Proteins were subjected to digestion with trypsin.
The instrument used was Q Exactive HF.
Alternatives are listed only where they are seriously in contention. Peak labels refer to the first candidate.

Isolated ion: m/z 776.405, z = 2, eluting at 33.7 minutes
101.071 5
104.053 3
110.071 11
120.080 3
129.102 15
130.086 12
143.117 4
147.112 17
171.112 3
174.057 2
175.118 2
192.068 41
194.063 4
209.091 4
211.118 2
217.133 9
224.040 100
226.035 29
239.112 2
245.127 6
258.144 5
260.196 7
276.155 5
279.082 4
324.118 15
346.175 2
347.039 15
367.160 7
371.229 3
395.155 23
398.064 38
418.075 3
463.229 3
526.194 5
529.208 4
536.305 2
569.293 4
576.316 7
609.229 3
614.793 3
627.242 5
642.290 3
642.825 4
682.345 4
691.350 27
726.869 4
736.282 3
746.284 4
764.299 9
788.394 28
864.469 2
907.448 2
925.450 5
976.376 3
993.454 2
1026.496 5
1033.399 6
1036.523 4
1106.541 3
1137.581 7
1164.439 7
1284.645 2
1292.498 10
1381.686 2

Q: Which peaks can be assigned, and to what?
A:
* 147.112 = y1 +K
* 276.155 = y2 +E
* 536.305 = y4 +FI
* 864.469 = y7 +KAE
* 1036.523 = y9 +GD
* 1137.581 = y10 +T
* 569.293 = y10++
* 1284.645 = y11 +F
* 642.825 = y11++
* 1381.686 = y12 +P
* 691.350 = y12++
* 726.869 = y13++ +A
* 171.112 = b2 +VA
* 129.102 = y1-H2O
* 130.086 = y1-NH3
* 258.144 = y2-H2O
* 371.229 = y3-H2O
* 682.345 = y12-H2O++
* 143.117 = a2
* 120.080 = imm(F)

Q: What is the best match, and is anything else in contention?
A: VAPFTGDKAEFIEK
Confidence: very strong

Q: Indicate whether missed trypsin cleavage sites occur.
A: Missed sites: 1, after K8.

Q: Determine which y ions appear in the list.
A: y1, y2, y4, y7, y9, y10, y11, y12 and y13.

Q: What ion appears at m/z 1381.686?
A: m/z 1381.686 is y12: the last 12 residues (PFTGDKAEFIEK), charge 1+.

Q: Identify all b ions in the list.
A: b2.